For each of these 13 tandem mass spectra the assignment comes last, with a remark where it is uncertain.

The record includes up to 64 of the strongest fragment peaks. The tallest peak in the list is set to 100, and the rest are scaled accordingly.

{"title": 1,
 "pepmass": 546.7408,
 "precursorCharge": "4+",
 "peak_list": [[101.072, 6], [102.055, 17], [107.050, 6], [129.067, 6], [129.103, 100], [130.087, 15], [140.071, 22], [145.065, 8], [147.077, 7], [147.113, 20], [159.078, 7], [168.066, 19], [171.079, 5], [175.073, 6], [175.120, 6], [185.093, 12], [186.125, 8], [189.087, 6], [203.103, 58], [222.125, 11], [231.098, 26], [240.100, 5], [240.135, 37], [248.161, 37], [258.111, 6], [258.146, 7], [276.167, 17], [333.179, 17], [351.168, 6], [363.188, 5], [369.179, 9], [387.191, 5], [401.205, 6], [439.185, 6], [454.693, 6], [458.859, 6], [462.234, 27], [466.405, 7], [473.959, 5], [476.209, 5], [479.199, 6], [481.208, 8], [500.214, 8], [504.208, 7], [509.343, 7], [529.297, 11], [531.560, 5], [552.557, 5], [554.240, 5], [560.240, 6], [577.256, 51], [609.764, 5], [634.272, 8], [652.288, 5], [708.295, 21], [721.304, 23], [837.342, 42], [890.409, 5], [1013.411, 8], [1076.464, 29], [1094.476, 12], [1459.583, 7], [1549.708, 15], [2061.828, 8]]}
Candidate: TESSTEGKEQEEKSGEDGEK
Match probability: 0.90
Theoretical neutral mass: 2182.9350 Da
Bonds covered: 9 of 19
Protein: Matrin-3 (MATR3, P43243)
Ion assignments: 101.072 imm. Q, 102.055 imm. E, 129.103 y1-H2O, 130.087 y1-NH3, 147.113 y1, 203.103 a2, 231.098 b2, 258.146 y2-H2O, 333.179 y3, 369.179 internal EEK-H2O, 387.191 internal EEK, 481.208 y9-NH3++, 554.240 y10++, 577.256 y5, 609.764 y11-NH3++, 634.272 y6, 721.304 y7, 890.409 y16++, 1549.708 y14

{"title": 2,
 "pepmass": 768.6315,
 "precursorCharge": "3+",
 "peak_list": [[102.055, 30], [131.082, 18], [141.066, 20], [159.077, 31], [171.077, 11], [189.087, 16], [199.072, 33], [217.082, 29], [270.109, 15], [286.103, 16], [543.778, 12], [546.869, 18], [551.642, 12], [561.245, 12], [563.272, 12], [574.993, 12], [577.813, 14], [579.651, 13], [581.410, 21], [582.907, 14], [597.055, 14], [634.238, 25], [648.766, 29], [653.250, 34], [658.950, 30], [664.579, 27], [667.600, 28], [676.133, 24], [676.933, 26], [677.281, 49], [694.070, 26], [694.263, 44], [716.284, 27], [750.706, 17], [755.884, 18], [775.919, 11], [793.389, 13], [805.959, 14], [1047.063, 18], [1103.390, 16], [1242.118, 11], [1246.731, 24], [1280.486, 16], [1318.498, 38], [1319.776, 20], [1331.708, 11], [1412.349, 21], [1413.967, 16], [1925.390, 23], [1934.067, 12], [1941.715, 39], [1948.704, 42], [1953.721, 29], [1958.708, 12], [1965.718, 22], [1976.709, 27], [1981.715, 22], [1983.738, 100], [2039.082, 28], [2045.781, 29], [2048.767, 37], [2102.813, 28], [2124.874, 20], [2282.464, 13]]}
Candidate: ASESSSSEESSDDDDEEDQKK
Match probability: 0.60
Close rivals: something unlisted, probability 0.40
Ion assignments: 102.055 imm. E, 131.082 a2, 141.066 b2-H2O, 159.077 b2, 270.109 b3-H2O, 561.245 y9++, 653.250 y11-H2O++

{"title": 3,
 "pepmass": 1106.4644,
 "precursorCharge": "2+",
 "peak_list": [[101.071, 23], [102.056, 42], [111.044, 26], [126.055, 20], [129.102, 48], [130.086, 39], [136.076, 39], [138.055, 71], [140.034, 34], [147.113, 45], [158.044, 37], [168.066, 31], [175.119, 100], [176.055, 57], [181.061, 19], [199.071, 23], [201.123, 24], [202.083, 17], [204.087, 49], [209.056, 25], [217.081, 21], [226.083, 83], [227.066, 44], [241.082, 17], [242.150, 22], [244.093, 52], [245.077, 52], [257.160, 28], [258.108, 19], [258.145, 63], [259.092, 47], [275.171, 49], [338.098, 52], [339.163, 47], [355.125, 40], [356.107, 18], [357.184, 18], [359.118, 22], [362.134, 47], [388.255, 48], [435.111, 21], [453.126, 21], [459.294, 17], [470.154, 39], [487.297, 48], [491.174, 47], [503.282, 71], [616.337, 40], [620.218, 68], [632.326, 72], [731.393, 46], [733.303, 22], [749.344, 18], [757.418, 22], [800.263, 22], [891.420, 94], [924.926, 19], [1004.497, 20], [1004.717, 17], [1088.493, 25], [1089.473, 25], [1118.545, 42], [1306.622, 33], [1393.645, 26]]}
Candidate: ENEDENSSSTNLC[+58.0055]VEDLQK
Match probability: 0.90
Protein: Lymphoid-specific helicase (HELLS, Q9NRZ9)
Ion assignments: 101.071 imm. Q, 102.056 a1, 129.102 y1-H2O, 130.086 y1-NH3, 147.113 y1, 226.083 b2-H2O, 227.066 b2-NH3, 244.093 b2, 257.160 y2-H2O, 258.145 y2-NH3, 275.171 y2, 355.125 b3-H2O, 356.107 b3-NH3, 359.118 internal NED, 388.255 y3, 470.154 b4-H2O, 503.282 y4, 632.326 y5, 731.393 y6, 800.263 b7-H2O

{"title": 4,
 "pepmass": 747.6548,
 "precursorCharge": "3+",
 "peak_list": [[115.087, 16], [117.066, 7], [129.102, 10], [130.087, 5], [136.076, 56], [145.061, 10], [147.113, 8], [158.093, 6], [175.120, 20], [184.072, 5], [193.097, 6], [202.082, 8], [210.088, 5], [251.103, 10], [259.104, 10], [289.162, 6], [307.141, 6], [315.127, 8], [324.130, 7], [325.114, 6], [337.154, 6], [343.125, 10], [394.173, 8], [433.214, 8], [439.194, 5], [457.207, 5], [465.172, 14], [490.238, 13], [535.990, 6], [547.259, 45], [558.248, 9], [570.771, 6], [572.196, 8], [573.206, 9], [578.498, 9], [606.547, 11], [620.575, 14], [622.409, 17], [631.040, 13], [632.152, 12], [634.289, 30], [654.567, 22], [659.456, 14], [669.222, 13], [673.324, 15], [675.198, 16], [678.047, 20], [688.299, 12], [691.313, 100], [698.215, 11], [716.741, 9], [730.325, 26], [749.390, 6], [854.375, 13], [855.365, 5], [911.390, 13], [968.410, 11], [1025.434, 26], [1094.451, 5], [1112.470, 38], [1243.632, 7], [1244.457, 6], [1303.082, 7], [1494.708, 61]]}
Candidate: LGGPC[+58.0055]PPSSNSGISATC[+58.0055]YGSGGR
Match probability: 0.90
Protein: Protein TMEPAI (PMEPA1, Q969W9)
Ion assignments: 136.076 imm. Y, 158.093 y1-NH3, 175.120 y1, 289.162 y3, 433.214 y5, 854.375 b9, 968.410 b10, 1094.451 b12-H2O, 1112.470 b12

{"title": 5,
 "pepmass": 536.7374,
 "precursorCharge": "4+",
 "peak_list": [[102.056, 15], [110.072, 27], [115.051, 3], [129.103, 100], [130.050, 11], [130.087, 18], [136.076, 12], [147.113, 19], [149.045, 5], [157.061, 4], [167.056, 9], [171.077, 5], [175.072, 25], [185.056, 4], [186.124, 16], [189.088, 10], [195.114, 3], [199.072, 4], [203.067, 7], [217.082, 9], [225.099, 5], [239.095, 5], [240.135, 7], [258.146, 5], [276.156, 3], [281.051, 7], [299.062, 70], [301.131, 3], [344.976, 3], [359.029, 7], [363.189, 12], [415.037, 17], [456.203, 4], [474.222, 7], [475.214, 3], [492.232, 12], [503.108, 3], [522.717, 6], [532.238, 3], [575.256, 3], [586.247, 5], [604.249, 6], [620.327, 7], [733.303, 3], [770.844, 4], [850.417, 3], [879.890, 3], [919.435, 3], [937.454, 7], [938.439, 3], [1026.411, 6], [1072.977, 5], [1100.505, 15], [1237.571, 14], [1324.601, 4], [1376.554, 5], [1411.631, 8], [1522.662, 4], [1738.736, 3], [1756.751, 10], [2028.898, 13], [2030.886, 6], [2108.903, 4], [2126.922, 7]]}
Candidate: DSGKSEESSHYSTEKESEK
Match probability: 0.99
Theoretical neutral mass: 2142.9189 Da
Bonds covered: 16 of 18
Protein: Double-stranded RNA-specific adenosine deaminase (ADAR, P55265)
Ion assignments: 102.056 imm. E, 110.072 imm. H, 129.103 y1-H2O, 130.087 y1-NH3, 136.076 imm. Y, 147.113 y1, 171.077 internal ST-H2O, 175.072 a2, 185.056 b2-H2O, 186.124 internal GK, 189.088 internal ST, 199.072 internal SE-H2O, 203.067 b2, 217.082 internal SE, 225.099 internal SH, 258.146 y2-H2O, 276.156 y2, 301.131 internal HY, 363.189 y3, 474.222 y4-H2O, 475.214 b5, 492.232 y4, 522.717 b10++, 532.238 p-H2O++++, 620.327 y5, 733.303 b7, 770.844 y13++, 850.417 y7, 919.435 y8-H2O, 937.454 y8, 1026.411 b10-H2O, 1100.505 y9, 1237.571 y10, 1324.601 y11, 1411.631 y12, 1522.662 y13-H2O, 1738.736 y15-H2O, 1756.751 y15, 2028.898 y18

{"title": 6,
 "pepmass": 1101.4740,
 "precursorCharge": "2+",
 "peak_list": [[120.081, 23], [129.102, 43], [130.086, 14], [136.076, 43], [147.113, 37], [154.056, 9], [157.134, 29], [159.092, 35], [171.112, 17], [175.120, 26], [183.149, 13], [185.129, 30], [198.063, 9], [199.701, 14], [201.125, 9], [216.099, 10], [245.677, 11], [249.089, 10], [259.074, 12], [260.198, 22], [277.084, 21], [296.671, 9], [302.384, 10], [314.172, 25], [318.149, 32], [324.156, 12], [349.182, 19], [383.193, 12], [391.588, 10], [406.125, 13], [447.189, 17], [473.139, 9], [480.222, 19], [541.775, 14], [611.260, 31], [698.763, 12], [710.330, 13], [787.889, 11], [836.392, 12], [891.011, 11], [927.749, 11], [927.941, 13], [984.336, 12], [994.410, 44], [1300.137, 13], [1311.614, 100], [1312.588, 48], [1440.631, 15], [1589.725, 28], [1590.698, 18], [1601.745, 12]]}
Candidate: GLM[Oxidation]EEDAEPIFEDVMMSSR
Match probability: 0.99
Theoretical neutral mass: 2200.9327 Da
Bonds covered: 10 of 18
Protein: Cohesin subunit SA-1 (STAG1, Q8WVM7)
Ion assignments: 120.081 imm. F, 171.112 b2, 175.120 y1, 318.149 b3, 349.182 y3, 383.193 b4-CH4SO, 406.125 internal M[Oxidation]EE, 447.189 b4, 480.222 y4, 611.260 y5, 710.330 y6, 1311.614 y11, 1440.631 y12

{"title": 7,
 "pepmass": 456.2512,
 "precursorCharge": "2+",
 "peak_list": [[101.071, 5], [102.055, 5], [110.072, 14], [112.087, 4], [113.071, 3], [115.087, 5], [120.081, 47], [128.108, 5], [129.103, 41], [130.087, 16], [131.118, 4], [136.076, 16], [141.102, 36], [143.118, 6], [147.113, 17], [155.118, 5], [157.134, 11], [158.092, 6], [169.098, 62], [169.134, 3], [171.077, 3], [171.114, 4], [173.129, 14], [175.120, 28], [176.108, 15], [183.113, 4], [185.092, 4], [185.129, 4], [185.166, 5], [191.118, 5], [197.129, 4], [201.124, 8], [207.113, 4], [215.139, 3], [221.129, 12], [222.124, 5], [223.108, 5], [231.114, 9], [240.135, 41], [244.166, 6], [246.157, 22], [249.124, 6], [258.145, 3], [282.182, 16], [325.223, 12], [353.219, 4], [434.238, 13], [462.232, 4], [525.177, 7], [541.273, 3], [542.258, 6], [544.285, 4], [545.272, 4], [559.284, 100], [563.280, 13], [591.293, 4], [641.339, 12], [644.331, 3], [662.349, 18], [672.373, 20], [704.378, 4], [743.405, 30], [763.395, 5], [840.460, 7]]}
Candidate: APALPSEAR
Match probability: 0.99
Theoretical neutral mass: 910.4872 Da
Bonds covered: 7 of 8
Protein: Trinucleotide repeat-containing gene 18 protein (TNRC18, O15417)
Ion assignments: 102.055 imm. E, 112.087 imm. R-NH3, 141.102 a2, 157.134 internal AL-CO, 158.092 y1-NH3, 169.098 b2, 175.120 y1, 185.092 internal PS, 185.129 internal AL, 222.124 b3-H2O, 223.108 y4-NH3++, 240.135 b3, 246.157 y2, 282.182 internal PAL, 325.223 a4, 353.219 b4, 462.232 y4, 541.273 y5-H2O, 542.258 y5-NH3, 559.284 y5, 672.373 y6, 743.405 y7, 840.460 y8

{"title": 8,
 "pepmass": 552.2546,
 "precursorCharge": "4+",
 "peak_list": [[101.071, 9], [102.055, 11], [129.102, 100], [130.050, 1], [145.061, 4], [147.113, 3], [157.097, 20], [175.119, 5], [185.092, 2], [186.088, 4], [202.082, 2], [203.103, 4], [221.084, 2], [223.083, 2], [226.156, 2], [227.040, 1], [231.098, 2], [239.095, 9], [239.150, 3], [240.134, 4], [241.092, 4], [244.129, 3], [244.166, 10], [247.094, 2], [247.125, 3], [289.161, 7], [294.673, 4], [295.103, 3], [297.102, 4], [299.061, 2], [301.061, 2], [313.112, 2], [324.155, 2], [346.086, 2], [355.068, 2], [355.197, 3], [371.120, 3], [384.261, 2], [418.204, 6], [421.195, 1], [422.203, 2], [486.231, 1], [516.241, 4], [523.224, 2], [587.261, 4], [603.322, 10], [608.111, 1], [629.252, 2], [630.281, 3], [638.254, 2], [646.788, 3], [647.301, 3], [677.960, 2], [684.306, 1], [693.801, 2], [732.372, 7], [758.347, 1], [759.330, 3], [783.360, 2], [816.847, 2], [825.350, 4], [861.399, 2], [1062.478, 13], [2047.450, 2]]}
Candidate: GVSGQKDGGQTESNEEGKENR
Match probability: 0.99
Theoretical neutral mass: 2204.9894 Da
Bonds covered: 11 of 20
Protein: Ubiquitin-associated protein 2-like (UBAP2L, Q14157)
Ion assignments: 101.071 imm. Q, 102.055 imm. E, 129.102 a2, 145.061 internal SG, 157.097 b2, 175.119 y1, 186.088 internal GQ, 202.082 internal SN, 203.103 internal TE-CO, 231.098 internal TE, 244.129 b3, 289.161 y2, 418.204 y3, 422.203 y7-H2O++, 523.224 y9-NH3++, 587.261 y10-H2O++, 603.322 y5, 646.788 y11++, 677.960 b20+++, 732.372 y6, 759.330 y14-NH3++, 816.847 y15-NH3++, 825.350 y15++, 861.399 y7, 1062.478 y9

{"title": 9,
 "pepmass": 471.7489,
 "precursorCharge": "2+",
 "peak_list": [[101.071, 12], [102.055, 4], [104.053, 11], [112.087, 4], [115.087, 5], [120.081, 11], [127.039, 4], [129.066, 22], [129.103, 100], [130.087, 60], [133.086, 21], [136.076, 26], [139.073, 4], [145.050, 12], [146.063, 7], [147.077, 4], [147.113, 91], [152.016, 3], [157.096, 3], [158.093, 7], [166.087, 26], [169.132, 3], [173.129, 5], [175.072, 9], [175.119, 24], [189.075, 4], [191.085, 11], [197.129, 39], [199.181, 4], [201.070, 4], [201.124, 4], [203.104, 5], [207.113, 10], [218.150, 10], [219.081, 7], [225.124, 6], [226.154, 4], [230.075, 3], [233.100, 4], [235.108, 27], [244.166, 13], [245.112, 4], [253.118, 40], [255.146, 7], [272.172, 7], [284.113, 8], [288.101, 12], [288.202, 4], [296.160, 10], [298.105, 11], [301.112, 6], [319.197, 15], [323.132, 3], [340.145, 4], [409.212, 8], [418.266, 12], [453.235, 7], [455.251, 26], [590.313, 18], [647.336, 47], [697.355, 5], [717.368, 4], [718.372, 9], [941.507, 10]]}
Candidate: [Gln->pyro-Glu]-QIAGGDVTAK
Match probability: 0.99
Theoretical neutral mass: 941.4818 Da
Bonds covered: 7 of 9
Protein: Isoform 2 of Integrator complex subunit 3 (INTS3, Q68E01-2)
Ion assignments: 101.071 imm. Q, 129.103 y1-H2O, 130.087 y1-NH3, 147.113 y1, 197.129 a2, 201.124 y2-NH3, 207.113 b2-H2O, 218.150 y2, 225.124 b2, 296.160 b3, 301.112 internal AGGD, 319.197 y3, 418.266 y4, 590.313 y6, 647.336 y7, 718.372 y8

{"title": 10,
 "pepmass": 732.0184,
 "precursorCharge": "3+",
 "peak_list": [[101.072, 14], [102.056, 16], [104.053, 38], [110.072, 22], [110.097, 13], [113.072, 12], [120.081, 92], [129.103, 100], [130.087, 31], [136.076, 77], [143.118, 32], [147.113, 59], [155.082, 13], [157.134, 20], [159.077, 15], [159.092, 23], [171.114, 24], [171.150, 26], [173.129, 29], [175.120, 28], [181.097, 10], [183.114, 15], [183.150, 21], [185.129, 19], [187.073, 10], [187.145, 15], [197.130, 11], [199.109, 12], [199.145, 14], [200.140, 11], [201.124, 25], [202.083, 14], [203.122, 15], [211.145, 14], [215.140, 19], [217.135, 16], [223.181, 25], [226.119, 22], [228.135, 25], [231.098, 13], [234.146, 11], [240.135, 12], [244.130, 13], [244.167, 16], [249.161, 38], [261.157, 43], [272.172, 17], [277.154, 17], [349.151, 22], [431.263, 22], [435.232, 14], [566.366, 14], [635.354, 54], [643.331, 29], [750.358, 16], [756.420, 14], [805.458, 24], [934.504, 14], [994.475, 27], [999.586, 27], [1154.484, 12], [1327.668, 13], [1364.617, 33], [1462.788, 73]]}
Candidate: GIGMGNIGPAGMGM[Oxidation]EGIGFGINK
Match probability: 0.55
Close rivals: GIGMGNIGPAGM[Oxidation]GMEGIGFGINK, probability 0.30
Positional isomers that this scan does not fully resolve.
Protein: Heterogeneous nuclear ribonucleoprotein M (HNRNPM, P52272)
Ion assignments (best match): 102.056 imm. E, 104.053 imm. M, 120.081 imm. F, 129.103 y1-H2O, 130.087 y1-NH3, 143.118 a2, 147.113 y1, 171.114 b2, 200.140 a3, 226.119 internal GPA, 228.135 b3, 244.130 y2-NH3, 261.157 y2, 431.263 y4, 635.354 y6, 643.331 b7, 805.458 y8, 934.504 y9

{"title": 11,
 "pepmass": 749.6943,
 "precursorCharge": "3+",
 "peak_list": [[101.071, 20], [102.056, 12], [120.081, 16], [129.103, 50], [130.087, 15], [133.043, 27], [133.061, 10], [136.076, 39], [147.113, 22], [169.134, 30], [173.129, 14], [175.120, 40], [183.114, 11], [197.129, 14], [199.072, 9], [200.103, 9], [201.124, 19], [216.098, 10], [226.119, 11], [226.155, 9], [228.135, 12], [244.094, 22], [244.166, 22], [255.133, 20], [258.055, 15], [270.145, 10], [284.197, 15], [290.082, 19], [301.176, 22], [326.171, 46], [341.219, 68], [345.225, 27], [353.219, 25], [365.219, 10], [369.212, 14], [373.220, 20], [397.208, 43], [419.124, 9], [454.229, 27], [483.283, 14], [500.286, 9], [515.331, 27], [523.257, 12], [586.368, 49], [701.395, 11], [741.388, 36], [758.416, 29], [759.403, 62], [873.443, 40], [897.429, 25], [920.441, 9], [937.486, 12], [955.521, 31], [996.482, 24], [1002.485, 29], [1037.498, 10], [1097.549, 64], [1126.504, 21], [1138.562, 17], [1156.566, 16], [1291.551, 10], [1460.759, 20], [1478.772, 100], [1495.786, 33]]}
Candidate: KGVSQTGTPVC[+58.0055]EEDGDAGLGIR
Match probability: 0.90
Protein: TP53-binding protein 1 (TP53BP1, Q12888)
Ion assignments: 101.071 imm. Q, 102.056 imm. E, 175.120 y1, 228.135 internal GLG, 244.094 internal GDA, 284.197 internal LGI, 341.219 internal GLGI, 345.225 y3, 500.286 b5, 515.331 y5, 586.368 y6, 701.395 y7, 741.388 b8-H2O, 758.416 y8, 759.403 b8, 873.443 y9, 955.521 b10, 1002.485 y10

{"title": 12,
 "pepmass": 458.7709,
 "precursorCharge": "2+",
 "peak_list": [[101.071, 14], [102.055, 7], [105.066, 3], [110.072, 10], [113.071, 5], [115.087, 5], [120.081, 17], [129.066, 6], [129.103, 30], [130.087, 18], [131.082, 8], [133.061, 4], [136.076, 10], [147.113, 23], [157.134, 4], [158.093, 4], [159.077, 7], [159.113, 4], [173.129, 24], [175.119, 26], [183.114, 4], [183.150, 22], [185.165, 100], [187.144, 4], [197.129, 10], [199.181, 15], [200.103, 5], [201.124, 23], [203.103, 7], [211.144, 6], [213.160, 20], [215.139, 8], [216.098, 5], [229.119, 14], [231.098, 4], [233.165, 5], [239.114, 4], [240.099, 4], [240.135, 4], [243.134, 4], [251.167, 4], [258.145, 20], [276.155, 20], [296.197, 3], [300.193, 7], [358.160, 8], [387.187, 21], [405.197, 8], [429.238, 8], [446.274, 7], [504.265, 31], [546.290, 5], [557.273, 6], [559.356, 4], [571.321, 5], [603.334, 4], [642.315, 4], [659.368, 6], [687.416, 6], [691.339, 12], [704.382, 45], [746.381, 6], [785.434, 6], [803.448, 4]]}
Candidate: LVTVVEEK
Match probability: 0.99
Theoretical neutral mass: 915.5277 Da
Bonds covered: 7 of 7
Protein: Helicase SRCAP (SRCAP, Q6ZRS2)
Ion assignments: 102.055 imm. E, 129.103 y1-H2O, 130.087 y1-NH3, 147.113 y1, 173.129 internal VT-CO, 183.114 internal VT-H2O, 185.165 a2, 201.124 internal VT, 213.160 b2, 229.119 internal VE, 258.145 y2-H2O, 276.155 y2, 296.197 b3-H2O, 300.193 internal VTV, 358.160 internal VEE, 387.187 y3-H2O, 405.197 y3, 504.265 y4, 603.334 y5, 704.382 y6, 785.434 y7-H2O, 803.448 y7

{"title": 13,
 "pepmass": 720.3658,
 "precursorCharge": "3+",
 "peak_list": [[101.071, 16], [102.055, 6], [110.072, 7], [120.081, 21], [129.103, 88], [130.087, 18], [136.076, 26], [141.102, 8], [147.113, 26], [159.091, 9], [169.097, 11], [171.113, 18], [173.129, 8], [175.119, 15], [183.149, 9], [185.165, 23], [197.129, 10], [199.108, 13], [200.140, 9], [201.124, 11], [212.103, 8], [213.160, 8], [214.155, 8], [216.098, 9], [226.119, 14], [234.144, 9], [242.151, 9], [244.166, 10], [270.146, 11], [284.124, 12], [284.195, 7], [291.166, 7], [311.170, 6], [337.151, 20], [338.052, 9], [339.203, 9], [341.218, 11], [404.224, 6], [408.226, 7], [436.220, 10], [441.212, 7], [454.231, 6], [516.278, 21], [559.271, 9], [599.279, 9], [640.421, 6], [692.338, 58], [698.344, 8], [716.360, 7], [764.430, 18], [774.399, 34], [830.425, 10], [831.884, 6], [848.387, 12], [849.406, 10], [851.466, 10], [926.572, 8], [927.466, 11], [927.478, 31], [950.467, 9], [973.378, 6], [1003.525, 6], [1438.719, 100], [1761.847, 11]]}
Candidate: TPAKVEDAADSATKPENLSSK
Match probability: 0.90
Theoretical neutral mass: 2158.0754 Da
Bonds covered: 8 of 20
Protein: Proliferation marker protein Ki-67 (MKI67, P46013)
Ion assignments: 102.055 imm. E, 129.103 y1-H2O, 130.087 y1-NH3, 147.113 y1, 171.113 a2, 199.108 b2, 234.144 y2, 242.151 a3, 270.146 b3, 774.399 y7, 831.884 y16++, 1003.525 y9, 1761.847 y17

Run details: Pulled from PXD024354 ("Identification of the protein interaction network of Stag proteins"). The sample originates from Homo sapiens. Proteolysis: trypsin. Instrument = Q Exactive. Fragments with a clear isotope pattern were recalculated as singly charged ions.